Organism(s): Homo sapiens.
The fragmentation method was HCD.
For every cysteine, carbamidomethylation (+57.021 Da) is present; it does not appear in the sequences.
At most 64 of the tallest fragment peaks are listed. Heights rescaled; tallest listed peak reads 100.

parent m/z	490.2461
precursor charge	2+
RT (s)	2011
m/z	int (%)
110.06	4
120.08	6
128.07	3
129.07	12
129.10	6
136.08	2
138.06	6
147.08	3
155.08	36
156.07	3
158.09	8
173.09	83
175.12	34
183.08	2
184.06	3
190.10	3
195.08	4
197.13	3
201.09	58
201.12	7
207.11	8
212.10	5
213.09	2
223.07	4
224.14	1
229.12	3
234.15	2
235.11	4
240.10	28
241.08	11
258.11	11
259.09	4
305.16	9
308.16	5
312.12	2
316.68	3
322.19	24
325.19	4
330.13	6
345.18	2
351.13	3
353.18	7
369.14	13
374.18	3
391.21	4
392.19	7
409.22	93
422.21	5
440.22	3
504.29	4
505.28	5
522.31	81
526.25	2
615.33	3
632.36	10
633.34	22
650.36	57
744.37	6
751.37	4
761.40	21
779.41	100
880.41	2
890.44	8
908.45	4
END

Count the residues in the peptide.
8 residues.

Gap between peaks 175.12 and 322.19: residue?
For a gap of 147.07, the match is phenylalanine (F), with residue mass 147.07.

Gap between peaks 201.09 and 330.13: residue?
With a residue mass of 129.04, glutamate (E) matches the gap of 129.04.

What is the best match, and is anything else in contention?
AEEQLSFR (0.99)

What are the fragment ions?
175.12,y1
322.19,y2
409.22,y3
522.31,y4
650.36,y5
779.41,y6
908.45,y7
201.09,b2
330.13,b3
158.09,y1-NH3
305.16,y2-NH3
391.21,y3-H2O
392.19,y3-NH3
504.29,y4-H2O
505.28,y4-NH3
632.36,y5-H2O
633.34,y5-NH3
316.68,y5-H2O²⁺
761.40,y6-H2O
890.44,y7-H2O
183.08,b2-H2O
312.12,b3-H2O
173.09,a2
201.12,LS internal
207.11,SF-CO internal
235.11,SF internal
240.10,EQ-H2O internal
258.11,EQ internal
120.08,Imm-F

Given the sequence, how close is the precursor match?
Using the theoretical m/z of 490.2458, one obtains an error of +0.6 ppm.

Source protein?
T-cell surface glycoprotein CD1e, membrane-associated (CD1E, P15812), residues 31 to 38.

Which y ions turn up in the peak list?
y1, y2, y3, y4, y5, y6 and y7.